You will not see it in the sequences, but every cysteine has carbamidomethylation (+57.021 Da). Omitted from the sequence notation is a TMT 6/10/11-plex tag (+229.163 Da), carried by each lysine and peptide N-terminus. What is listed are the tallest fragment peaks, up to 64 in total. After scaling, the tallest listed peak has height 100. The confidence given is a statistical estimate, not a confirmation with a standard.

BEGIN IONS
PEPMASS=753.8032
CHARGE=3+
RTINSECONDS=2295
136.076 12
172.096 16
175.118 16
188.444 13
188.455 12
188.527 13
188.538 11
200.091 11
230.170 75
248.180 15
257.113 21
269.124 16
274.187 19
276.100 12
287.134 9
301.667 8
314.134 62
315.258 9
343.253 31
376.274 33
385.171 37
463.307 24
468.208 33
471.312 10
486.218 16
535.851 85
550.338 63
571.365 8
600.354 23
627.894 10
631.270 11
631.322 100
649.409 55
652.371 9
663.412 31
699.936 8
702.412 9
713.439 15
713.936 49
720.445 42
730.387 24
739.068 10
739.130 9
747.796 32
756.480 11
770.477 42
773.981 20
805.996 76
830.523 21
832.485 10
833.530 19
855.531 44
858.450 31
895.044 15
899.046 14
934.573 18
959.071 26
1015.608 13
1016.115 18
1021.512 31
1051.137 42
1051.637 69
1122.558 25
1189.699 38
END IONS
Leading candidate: LQEIKPSATLAVSSK [0.99]
Molecular formula: C93[13C]12H182N21[15N]3O29 | Theoretical neutral mass: 2258.3818 Da | Matched intensity: 54% | Bonds covered: 13 of 14 | Observed mass: 2258.388 Da
Fragment ions: [(230.170, "intact tag"), (315.258, "a1"), (343.253, "b1"), (376.274, "y1"), (463.307, "y2"), (471.312, "b2"), (535.851, "b5++"), (550.338, "y3"), (600.354, "b3"), (627.894, "b7++"), (649.409, "y4"), (663.412, "b8++"), (713.439, "b4"), (713.936, "b9++"), (720.445, "y5"), (747.796, "parent-H2O+++"), (770.477, "b10++"), (773.981, "y11++"), (805.996, "b11++"), (830.523, "y12++"), (833.530, "y6"), (855.531, "b12++"), (895.044, "y13++"), (899.046, "b13++"), (934.573, "y7"), (959.071, "y14++"), (1189.699, "y10")]

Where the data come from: The analysed material came from Oceanidesulfovibrio marinus. Experimental condition: run type: fraction series; strain: CS1; material: cells. Proteins were proteolysed with trypsin. MS instrument: Q Exactive Plus | fragmentation: HCD.